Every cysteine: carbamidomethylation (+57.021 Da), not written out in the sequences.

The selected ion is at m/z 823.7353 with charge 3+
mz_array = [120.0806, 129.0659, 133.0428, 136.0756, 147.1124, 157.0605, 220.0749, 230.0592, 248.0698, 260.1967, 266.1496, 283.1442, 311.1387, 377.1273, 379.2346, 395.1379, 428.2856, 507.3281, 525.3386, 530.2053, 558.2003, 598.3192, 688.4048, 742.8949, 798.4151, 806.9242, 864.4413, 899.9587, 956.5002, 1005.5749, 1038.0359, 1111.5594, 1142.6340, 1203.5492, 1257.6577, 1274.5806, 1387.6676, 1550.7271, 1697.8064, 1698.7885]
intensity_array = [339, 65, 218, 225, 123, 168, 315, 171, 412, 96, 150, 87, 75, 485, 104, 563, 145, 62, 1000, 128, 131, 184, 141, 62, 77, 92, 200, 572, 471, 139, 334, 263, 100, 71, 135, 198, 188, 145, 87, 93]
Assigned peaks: 147.1124 y(1)+, 260.1967 y(2)+, 428.2856 y(4)+, 525.3386 y(5)+, 688.4048 y(6)+, 1005.5749 y(9)+, 1142.6340 y(10)+, 1257.6577 y(11)+, 742.8949 y(13)++, 806.9242 y(14)++, 864.4413 y(15)++, 899.9587 y(16)++, 956.5002 y(17)++, 1038.0359 y(18)++, 1111.5594 y(19)++, 248.0698 b(2)+, 395.1379 b(3)+, 558.2003 b(4)+, 798.4151 y(14)-NH3++, 230.0592 b(2)-H2O+, 377.1273 b(3)-H2O+, 133.0428 a(1)+, 220.0749 a(2)+, 530.2053 a(4)+, 266.1496 int. PPA, 283.1442 int. FY-CO, 311.1387 int. FY, 379.2346 int. PPAI, 120.0806 Imm-F, 136.0756 Imm-Y
Best match: CSFYLADQNIDHGFLYPPAIK (firm, 99%)
PTMs: only the fixed ones | Elemental formula: C115H165N27O32S | Monoisotopic mass: 2468.1835 Da | Mass error: +0.2 ppm | Share of listed intensity explained: 85% | From protein: Ectonucleotide pyrophosphatase/phosphodiesterase family member 3 (Enpp3, P97675) | Observed mass: 2468.184 Da

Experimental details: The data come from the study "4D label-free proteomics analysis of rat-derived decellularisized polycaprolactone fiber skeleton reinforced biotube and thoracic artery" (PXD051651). The sample analysed here came from Rattus norvegicus. The sample: material: decellularized polycaprolactone fiber reinforced biotube. The protease used was trypsin. Acquired on Orbitrap Fusion with HCD.